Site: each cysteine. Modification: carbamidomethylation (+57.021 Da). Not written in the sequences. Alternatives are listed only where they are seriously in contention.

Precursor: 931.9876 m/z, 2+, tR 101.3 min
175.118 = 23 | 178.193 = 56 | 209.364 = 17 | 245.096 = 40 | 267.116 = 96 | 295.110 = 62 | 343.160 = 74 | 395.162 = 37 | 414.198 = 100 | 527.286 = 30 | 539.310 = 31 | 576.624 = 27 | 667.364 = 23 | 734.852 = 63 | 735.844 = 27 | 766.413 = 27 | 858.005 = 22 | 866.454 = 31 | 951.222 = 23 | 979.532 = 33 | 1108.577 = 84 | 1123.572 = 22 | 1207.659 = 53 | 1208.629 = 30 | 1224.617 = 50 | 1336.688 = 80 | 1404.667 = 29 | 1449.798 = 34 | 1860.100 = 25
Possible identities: {"[Formyl]-TVNALEVELQAQHNLR": "moderate", "T[Formyl]VNALEVELQAQHNLR": "very weak"}
Too few site-determining ions to place the modification firmly.
Fragment ions (first sequence):
| m/z | ion |
|---|---|
| 175.118 | y1 |
| 539.310 | y4 |
| 667.364 | y5 |
| 866.454 | y7 |
| 979.532 | y8 |
| 1108.577 | y9 |
| 1207.659 | y10 |
| 1336.688 | y11 |
| 1449.798 | y12 |
| 343.160 | b3 |
| 414.198 | b4 |
| 527.286 | b5 |

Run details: organism=Homo sapiens. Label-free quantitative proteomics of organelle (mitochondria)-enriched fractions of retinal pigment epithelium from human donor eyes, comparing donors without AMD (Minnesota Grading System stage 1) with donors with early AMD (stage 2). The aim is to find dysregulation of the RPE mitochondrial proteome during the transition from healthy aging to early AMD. Experimental condition: material: retinal pigment epithelium, organelle-enriched fraction; clinical group: no AMD (Minnesota Grading System stage 1). Digestion was done with trypsin. Note that the instrument was Orbitrap Fusion Lumos.